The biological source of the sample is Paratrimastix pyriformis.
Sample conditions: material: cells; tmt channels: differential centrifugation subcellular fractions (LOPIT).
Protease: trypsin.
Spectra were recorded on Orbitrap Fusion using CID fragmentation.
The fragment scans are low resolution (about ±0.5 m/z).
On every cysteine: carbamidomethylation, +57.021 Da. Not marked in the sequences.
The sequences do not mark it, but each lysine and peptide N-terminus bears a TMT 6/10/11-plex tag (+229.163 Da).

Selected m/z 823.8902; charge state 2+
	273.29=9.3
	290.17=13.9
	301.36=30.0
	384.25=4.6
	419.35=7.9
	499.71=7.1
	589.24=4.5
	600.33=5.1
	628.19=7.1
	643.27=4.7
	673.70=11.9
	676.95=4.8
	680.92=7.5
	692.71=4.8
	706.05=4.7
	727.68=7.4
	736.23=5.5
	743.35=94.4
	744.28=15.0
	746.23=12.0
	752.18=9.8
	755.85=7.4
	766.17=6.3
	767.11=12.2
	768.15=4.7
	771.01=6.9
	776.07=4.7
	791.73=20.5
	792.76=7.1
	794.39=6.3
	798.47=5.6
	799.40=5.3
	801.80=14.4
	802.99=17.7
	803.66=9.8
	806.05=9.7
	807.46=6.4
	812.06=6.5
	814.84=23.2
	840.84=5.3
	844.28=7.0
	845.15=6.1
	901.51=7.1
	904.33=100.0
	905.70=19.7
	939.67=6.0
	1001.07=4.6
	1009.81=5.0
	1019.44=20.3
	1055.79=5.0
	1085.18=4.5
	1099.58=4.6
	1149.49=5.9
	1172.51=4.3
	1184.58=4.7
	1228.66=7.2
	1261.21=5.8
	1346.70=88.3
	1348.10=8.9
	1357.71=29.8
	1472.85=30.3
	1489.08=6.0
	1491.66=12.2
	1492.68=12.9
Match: APTEDTGPTEEDR
How sure: high
PTMs: only the fixed ones
Molecular formula: C64[13C]4H108N17[15N]O29
Calculated mass: 1645.7634 Da
Mass error: +1.5 ppm
Explained intensity: 61%
Bond coverage: 9 of 12
Taxon: Paratrimastix pyriformis
Neutral mass: 1645.766 Da
Fragment annotation: {"273.29": "a1", "290.17": "y2", "301.36": "b1", "419.35": "y3", "600.33": "a4", "673.70": "y12(2+)", "743.35": "b5", "744.28": "b5 iso1", "746.23": "y6", "803.66": "y7", "814.84": "p-H2O(2+)", "844.28": "b6", "901.51": "b7", "904.33": "y8", "1019.44": "y9", "1099.58": "b9", "1228.66": "b10", "1346.70": "y12", "1357.71": "b11", "1472.85": "b12"}